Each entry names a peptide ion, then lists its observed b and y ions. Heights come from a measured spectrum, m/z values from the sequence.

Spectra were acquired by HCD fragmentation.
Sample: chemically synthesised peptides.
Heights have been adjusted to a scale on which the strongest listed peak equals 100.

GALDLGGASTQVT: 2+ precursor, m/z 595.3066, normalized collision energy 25
120.07;94 y1
129.07;7 b2
219.13;65 y2
242.15;20 b3
347.19;11 y3
357.18;55 b4
448.24;4 y4
470.26;59 b5
527.28;22 b6
535.27;13 y5
584.30;10 b7
606.31;4 y6
655.34;23 b8
720.35;24 y8
742.37;15 b9
833.44;12 y9
843.42;15 b10
948.46;5 y10
971.48;100 b11
1070.55;40 b12

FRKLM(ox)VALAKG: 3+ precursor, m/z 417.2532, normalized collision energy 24
204.13;25 y2
273.18;4 b4 2+
275.17;11 y3
304.18;3 b2
346.70;9 b5 2+
353.20;3 y7 2+
388.26;24 y4
409.74;4 y8 2+
431.75;55 b7 2+
459.29;33 y5
473.79;3 y9 2+
488.29;57 b8 2+
523.81;100 b9 2+
545.36;6 b4
558.36;14 y6
692.39;6 b5
791.46;3 b6
862.50;9 b7

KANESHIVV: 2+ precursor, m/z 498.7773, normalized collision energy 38
118.09;3 y1
200.14;2 b2
217.15;14 y2
314.18;1 b3
334.16;44 b6 2+
390.70;6 b7 2+
443.22;4 b4
467.30;1 y4
530.26;15 b5
667.32;100 b6
780.40;10 b7
868.45;1 y8

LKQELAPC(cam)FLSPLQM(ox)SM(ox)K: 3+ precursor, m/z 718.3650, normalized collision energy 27
147.11;20 y1
242.19;7 b2
342.21;5 b6 2+
381.18;4 y3
433.71;62 y7 2+
470.75;11 b8 2+
477.23;40 y8 2+
499.29;8 b4
528.22;10 y4
544.28;12 b9 2+
600.83;7 b10 2+
612.37;9 b5
644.34;11 b11 2+
656.27;9 y5
683.41;36 b6
735.84;21 y12 2+
769.36;5 y6
771.36;10 y13 2+
866.41;100 y7
940.49;16 b8
953.44;71 y8
1066.53;11 y9
1087.56;27 b9
1200.64;15 b10
1213.60;7 y10
1287.68;11 b11

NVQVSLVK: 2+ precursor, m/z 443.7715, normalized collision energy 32
147.11;31 y1
214.12;36 b2
246.18;29 y2
342.18;11 b3
359.27;14 y3
386.75;2 y7 2+
441.25;1 b4
446.30;51 y4
545.37;50 y5
673.42;100 y6

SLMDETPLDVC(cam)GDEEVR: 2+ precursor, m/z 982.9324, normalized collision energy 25
175.12;18 y1
201.12;11 b2
576.23;8 b5
644.80;17 y11 2+
677.28;22 b6
695.32;9 y12 2+
704.32;10 y6
864.35;15 y7
963.42;12 y8
1078.45;11 y9
1288.58;100 y11
1389.63;20 y12

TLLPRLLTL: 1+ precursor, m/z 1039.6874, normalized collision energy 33
215.14;54 b2
233.15;9 y2
328.22;25 b3
581.38;91 b5
615.42;6 y5
694.46;28 b6
712.47;100 y6
807.55;29 b7
825.56;30 y7
908.59;39 b8
938.64;16 y8